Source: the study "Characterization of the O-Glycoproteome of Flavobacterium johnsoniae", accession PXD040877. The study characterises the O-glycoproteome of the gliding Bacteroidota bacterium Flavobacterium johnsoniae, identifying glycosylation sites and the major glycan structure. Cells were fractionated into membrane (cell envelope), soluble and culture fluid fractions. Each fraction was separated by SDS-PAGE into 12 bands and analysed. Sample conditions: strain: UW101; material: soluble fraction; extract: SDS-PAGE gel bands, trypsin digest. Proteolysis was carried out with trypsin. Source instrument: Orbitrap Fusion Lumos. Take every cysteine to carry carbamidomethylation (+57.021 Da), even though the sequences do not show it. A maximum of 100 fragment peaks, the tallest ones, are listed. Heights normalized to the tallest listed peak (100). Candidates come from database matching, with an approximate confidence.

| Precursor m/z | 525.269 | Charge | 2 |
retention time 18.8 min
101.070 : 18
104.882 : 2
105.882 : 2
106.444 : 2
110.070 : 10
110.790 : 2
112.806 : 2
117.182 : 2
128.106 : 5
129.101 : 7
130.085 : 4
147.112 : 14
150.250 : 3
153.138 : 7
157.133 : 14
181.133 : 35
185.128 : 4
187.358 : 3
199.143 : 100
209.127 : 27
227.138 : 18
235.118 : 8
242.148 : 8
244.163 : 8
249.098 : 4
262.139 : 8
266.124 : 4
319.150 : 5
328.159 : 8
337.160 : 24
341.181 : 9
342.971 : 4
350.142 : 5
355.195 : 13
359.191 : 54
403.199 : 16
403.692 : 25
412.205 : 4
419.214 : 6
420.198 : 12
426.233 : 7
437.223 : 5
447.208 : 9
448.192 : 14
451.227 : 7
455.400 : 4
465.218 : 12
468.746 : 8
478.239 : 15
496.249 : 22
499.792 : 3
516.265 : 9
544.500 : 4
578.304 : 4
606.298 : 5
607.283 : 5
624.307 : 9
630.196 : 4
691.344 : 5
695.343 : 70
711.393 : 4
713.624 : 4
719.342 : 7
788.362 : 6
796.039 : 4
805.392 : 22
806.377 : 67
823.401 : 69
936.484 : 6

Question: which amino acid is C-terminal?
Lysine, i.e. K.

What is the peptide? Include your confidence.
[Acetyl]-ALQAQHPDK (90%)

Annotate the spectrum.
199.143: a2; 695.343: y6; 823.401: y7; 806.377: y7-NH3; 359.191: y3; 209.127: b2-H2O; 403.692: y7-NH3++; 337.160: AQH internal; 496.249: y4; 805.392: y7-H2O; 101.070: immonium Q; 227.138: b2; 403.199: y7-H2O++; 478.239: y4-H2O; 147.112: y1; 355.195: b3; 465.218: QAQH internal; 110.070: immonium H; 624.307: y5; 516.265: prec-H2O++; 341.181: y3-H2O; 242.148: LQ internal; 235.118: HP internal; 262.139: y2; 468.746: y8++; 328.159: QAQ internal; 129.101: y1-H2O; 426.233: b4; 936.484: y8; 607.283: y5-NH3; 350.142: HPD internal; 606.298: y5-H2O; 691.344: b6; 130.085: y1-NH3; 412.205: y7++; 266.124: QH internal

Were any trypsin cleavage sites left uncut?
Zero missed sites.